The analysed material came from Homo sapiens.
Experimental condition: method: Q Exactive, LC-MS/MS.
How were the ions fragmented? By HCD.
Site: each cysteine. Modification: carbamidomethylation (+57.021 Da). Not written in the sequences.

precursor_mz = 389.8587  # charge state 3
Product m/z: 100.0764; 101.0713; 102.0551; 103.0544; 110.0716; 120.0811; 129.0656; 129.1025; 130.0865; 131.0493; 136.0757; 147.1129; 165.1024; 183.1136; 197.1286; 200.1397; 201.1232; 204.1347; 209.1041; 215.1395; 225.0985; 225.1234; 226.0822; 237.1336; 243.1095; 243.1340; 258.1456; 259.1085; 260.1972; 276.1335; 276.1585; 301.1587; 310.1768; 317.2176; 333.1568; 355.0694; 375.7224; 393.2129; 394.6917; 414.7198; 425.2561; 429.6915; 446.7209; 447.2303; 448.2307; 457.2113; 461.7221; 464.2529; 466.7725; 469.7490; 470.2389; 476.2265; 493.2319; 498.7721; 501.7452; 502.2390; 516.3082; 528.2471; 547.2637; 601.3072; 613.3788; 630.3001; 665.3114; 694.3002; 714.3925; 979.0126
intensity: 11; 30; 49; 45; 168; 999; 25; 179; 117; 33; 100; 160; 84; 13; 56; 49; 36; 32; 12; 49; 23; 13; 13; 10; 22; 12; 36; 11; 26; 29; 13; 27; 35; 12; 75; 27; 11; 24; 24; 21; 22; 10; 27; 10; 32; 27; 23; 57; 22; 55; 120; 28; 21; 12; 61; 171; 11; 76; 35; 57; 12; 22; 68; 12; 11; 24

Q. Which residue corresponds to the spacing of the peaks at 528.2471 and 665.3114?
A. Gap 137.0643: histidine (H), residue mass 137.0589.

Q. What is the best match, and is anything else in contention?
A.
#1 FQNLHAM(ox)YK 99%

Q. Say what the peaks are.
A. 147.1129 is y1 +K, 310.1768 is y2 +Y, 457.2113 is y3 +M(ox), 528.2471 is y4 +A, 665.3114 is y5 +H, 333.1568 is y5++, 446.7209 is y7++ +NL, 276.1335 is b2 +FQ, 129.1025 is y1-H2O, 130.0865 is y1-NH3, 393.2129 is y3-CH4SO, 464.2529 is y4-CH4SO, 601.3072 is y5-CH4SO, 301.1587 is y5-CH4SO++, 714.3925 is y6-CH4SO, 414.7198 is y7-CH4SO++, 502.2390 is y8-NH3++, 259.1085 is b2-NH3, 209.1041 is int HA, 243.1095 is int QN, 101.0713 is imm Q, 110.0716 is imm H, 120.0811 is imm F, 136.0757 is imm Y

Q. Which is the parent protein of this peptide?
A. Glycogen [starch] synthase, liver (GYS2, P54840), residues 293 to 301.

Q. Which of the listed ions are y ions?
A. y1, y2, y3, y4, y5 and y7.